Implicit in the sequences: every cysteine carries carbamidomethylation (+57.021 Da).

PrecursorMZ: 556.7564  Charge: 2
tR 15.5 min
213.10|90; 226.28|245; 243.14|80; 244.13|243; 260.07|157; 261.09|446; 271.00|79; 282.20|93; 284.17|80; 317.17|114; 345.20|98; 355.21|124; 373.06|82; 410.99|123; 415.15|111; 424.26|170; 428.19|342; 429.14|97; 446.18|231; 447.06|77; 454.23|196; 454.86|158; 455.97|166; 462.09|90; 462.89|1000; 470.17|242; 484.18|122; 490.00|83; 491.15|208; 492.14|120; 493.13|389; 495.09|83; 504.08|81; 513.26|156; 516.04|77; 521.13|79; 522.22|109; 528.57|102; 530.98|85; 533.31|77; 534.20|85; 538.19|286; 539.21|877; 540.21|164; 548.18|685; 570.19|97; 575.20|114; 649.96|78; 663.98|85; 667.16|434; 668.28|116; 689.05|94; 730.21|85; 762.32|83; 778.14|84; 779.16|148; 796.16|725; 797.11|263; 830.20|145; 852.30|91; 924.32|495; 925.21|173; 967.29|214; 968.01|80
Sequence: GMKEENYNK (99%)
Modified residues: none
Molecular formula: C46H73N13O17S
Calculated monoisotopic mass: 1111.4968 Da
Precursor mass error: +1.3 ppm
Share of listed intensity explained: 48%
Bond coverage: 6 of 8
Stretches of unproven order: G1-M2, N8-K9
Fragment matches: 243.14: y2-18; 261.09: y2; 317.17: b3; 424.26: y3; 428.19: b4-18; 446.18: b4; 447.06: b4 isotope; 462.89: y7^2; 521.13: y4-17; 538.19: y4; 548.18: precursor-18^2; 575.20: b5; 667.16: y5; 668.28: y5 isotope; 689.05: b6; 796.16: y6; 797.11: y6 isotope; 852.30: b7; 924.32: y7; 925.21: y7 isotope

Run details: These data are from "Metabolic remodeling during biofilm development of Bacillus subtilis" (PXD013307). Organism of origin: Bacillus subtilis subsp. subtilis NCIB 3610 = ATCC 6051 = DSM 10. Conditions of this sample: strain: NCIB 3610; material: pellicle biofilm cells; time: 28 h. The sample was digested using trypsin. Ion dissociation was performed by HCD. MS2 resolution: low (0.5 m/z tolerance).